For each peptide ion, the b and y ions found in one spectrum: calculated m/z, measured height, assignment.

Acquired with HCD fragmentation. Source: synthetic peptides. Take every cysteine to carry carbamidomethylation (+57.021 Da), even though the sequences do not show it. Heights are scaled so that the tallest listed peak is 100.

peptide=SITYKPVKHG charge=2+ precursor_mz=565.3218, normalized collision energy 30
    [201.123:47] = b2
    [213.098:100] = y2
    [302.171:32] = b3
    [333.208:8] = y6^2
    [341.193:13] = y3
    [465.264:65] = y8^2
    [527.806:14] = b9^2
    [537.314:75] = y5
    [665.409:28] = y6
    [828.473:17] = y7
    [917.545:19] = b8
    [929.520:56] = y8

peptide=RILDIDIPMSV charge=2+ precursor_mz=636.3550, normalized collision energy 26
    [118.086:2] = y1
    [205.118:17] = y2
    [336.159:1] = y3
    [420.253:4] = b7^2
    [433.212:48] = y4
    [468.779:13] = b8^2
    [498.303:2] = b4
    [577.816:2] = b10^2
    [611.388:2] = b5
    [726.414:30] = b6
    [839.499:100] = b7
    [1067.592:26] = b9
    [1154.624:2] = b10

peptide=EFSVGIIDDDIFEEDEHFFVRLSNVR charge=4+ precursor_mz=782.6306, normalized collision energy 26
    [277.118:17] = b2
    [364.150:14] = b3
    [495.796:3] = y8^2
    [520.240:1] = b5
    [569.330:3] = y9^2
    [633.324:3] = b6
    [637.859:3] = y10^2
    [641.983:7] = y15^3
    [702.381:8] = y11^2
    [718.020:7] = y17^3
    [756.362:12] = y18^3
    [759.894:10] = y12^2
    [794.705:36] = y19^3
    [824.416:21] = y13^2
    [832.399:100] = y20^3
    [870.094:11] = y21^3
    [888.937:32] = y14^2
    [889.101:71] = y22^3
    [922.124:12] = y23^3
    [951.135:10] = y24^3
    [962.471:76] = y15^2
    [1019.013:15] = y16^2
    [1076.526:14] = y17^2
    [1134.040:12] = y18^2
    [1191.553:58] = y19^2
    [1192.534:38] = b20^2
    [1248.095:26] = y20^2
    [1333.148:6] = y22^2

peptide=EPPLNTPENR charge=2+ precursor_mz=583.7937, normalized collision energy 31
    [175.119:4] = y1
    [227.103:11] = b2
    [289.162:13] = y2
    [324.155:1] = b3
    [418.204:4] = y3
    [437.239:2] = b4
    [470.746:58] = y8^2
    [515.257:100] = y4
    [519.272:57] = y9^2
    [551.282:2] = b5
    [616.305:91] = y5
    [730.348:71] = y6
    [843.432:22] = y7
    [940.485:83] = y8
    [1037.537:4] = y9

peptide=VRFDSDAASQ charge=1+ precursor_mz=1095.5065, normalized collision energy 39
    [147.076:8] = y1
    [234.108:15] = y2
    [256.177:37] = b2
    [403.245:8] = b3
    [518.272:100] = b4
    [605.304:10] = b5
    [720.331:98] = b6
    [791.368:8] = b7
    [862.405:7] = b8
    [949.437:8] = b9

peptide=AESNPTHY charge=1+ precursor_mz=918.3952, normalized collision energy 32
    [201.087:17] = b2
    [319.140:100] = y2
    [402.162:13] = b4
    [499.215:13] = b5
    [517.241:73] = y4
    [600.262:11] = b6
    [718.315:11] = y6
    [737.321:17] = b7

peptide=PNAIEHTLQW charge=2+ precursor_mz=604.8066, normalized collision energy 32
    [205.097:100] = y1
    [212.103:83] = b2
    [283.140:77] = b3
    [331.666:21] = b6^2
    [333.156:40] = y2
    [382.190:66] = b7^2
    [396.224:19] = b4
    [438.732:28] = b8^2
    [502.762:47] = b9^2
    [525.267:15] = b5
    [662.326:41] = b6
    [684.346:20] = y5
    [763.373:55] = b7
    [813.389:11] = y6
    [876.457:54] = b8
    [997.510:31] = y8
    [1004.516:71] = b9
    [1111.553:25] = y9

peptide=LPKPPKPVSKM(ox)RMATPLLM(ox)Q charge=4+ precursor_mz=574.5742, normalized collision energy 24
    [147.076:55] = y1
    [211.144:5] = b2
    [294.112:27] = y2
    [331.223:2] = b6^2
    [339.239:6] = b3
    [407.196:4] = y3
    [545.619:2] = y14^3
    [560.321:10] = b15^3
    [592.672:9] = b16^3
    [617.333:1] = y5
    [630.367:69] = b17^3
    [661.440:2] = b6
    [668.062:100] = b18^3
    [717.073:60] = b19^3
    [718.380:1] = y6
    [728.068:2] = y19^3
    [769.399:3] = y13^2
    [817.925:1] = y14^2
    [839.978:4] = b15^2
    [945.047:16] = b17^2
    [1001.589:9] = b18^2

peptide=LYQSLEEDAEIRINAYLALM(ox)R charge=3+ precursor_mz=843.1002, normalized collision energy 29
    [175.119:6] = y1
    [277.155:35] = b2
    [405.213:19] = b3
    [435.238:1] = y3
    [492.245:10] = b4
    [506.276:6] = y4
    [605.329:4] = b5
    [618.848:11] = y10^2
    [619.360:10] = y5
    [675.390:22] = y11^2
    [734.372:1] = b6
    [739.911:8] = y12^2
    [775.430:34] = y13^2
    [782.423:4] = y6
    [832.943:33] = y14^2
    [853.460:2] = y7
    [897.464:51] = y15^2
    [961.986:83] = y16^2
    [967.503:4] = y8
    [1018.528:41] = y17^2
    [1062.044:100] = y18^2
    [1080.587:2] = y9
    [1126.073:41] = y19^2
    [1207.605:6] = y20^2

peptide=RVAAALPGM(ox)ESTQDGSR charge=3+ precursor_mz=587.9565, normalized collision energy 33
    [175.119:14] = y1
    [262.151:2] = y2
    [319.172:25] = y3
    [327.214:2] = b3
    [368.727:3] = b8^2
    [398.251:3] = b4
    [434.199:22] = y4
    [469.288:39] = b5
    [513.711:2] = y9^2
    [562.258:11] = y5
    [582.372:100] = b6
    [590.749:26] = y11^2
    [647.291:3] = y12^2
    [663.306:20] = y6
    [736.446:20] = b8
    [750.338:21] = y7
    [879.380:16] = y8
    [883.482:3] = b9
    [1012.524:2] = b10
    [1026.416:2] = y9
    [1083.437:7] = y10
    [1180.490:5] = y11

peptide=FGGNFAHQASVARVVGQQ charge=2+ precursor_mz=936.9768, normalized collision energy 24
    [147.076:8] = y1
    [275.135:4] = y2
    [332.156:11] = y3
    [376.162:6] = b4
    [431.225:10] = y4
    [523.230:7] = b5
    [530.293:6] = y5
    [594.267:12] = b6
    [640.347:19] = y12^2
    [672.334:4] = b13^2
    [675.865:5] = y13^2
    [686.394:11] = y6
    [721.868:14] = b14^2
    [731.326:36] = b7
    [749.400:10] = y14^2
    [757.432:23] = y7
    [771.402:100] = b15^2
    [799.913:11] = b16^2
    [806.421:8] = y15^2
    [834.932:21] = y16^2
    [856.500:10] = y8
    [859.385:33] = b8
    [863.443:11] = y17^2
    [863.942:99] = b17^2
    [930.422:25] = b9
    [943.532:34] = y9
    [1014.569:46] = y10
    [1017.454:7] = b10
    [1116.522:10] = b11
    [1142.628:40] = y11
    [1187.559:7] = b12
    [1279.687:36] = y12
    [1343.660:6] = b13
    [1350.724:16] = y13
    [1442.729:8] = b14
    [1497.792:3] = y14
    [1541.797:8] = b15
    [1598.819:4] = b16